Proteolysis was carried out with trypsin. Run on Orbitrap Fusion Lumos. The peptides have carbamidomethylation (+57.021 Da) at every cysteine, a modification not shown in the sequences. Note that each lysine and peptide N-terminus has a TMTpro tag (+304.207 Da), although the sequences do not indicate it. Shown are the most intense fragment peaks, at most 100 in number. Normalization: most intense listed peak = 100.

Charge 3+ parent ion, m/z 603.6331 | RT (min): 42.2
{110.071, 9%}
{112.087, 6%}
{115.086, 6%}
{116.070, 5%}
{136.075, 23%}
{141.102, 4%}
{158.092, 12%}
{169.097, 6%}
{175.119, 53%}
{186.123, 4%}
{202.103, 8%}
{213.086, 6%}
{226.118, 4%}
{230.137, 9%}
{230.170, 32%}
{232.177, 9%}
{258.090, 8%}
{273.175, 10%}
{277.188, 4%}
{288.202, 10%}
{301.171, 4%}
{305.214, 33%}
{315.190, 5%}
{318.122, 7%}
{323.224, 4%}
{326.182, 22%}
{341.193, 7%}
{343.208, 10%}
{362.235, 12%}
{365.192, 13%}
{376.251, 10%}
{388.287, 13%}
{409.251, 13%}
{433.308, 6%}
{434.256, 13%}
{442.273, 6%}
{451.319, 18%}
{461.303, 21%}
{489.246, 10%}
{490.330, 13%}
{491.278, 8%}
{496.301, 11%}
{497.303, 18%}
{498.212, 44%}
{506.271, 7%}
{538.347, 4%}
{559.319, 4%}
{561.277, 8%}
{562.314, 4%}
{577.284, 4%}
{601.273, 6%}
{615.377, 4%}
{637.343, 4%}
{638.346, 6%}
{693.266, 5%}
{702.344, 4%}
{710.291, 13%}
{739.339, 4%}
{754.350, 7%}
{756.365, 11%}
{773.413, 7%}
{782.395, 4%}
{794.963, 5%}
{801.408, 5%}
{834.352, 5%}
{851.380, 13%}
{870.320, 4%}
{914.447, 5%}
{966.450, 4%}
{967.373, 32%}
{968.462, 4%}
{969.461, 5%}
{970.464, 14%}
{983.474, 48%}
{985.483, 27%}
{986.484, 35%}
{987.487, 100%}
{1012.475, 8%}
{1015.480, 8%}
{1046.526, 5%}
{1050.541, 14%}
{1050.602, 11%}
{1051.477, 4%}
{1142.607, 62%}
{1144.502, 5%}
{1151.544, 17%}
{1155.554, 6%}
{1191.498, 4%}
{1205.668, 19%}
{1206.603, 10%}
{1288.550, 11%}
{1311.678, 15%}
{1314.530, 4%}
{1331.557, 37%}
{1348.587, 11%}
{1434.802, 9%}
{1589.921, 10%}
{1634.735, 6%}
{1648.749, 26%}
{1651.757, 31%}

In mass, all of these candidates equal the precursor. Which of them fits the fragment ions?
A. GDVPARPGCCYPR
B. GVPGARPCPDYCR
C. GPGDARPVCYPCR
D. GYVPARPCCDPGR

B (GVPGARPCPDYCR).

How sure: 0.99
Fragment matches:
- imm R-17, 112.087
- imm Y, 136.075
- y1-17, 158.092
- y1, 175.119
- int PGA, 226.118
- tag ion, 305.214
- y2-17, 318.122
- b1, 362.235
- a2, 433.308
- b2, 461.303
- y3, 498.212
- b4, 615.377
- y5-17, 693.266
- y5, 710.291
- y6, 870.320
- y7, 967.373
- b10, 1311.678
- y11-17, 1331.557
- y11, 1348.587
Looks chimeric with: M(ox)YSYPAR, 2+, precursor 604.31. Ions: y3 343.208, y4 506.271, b3 702.344, y6 756.365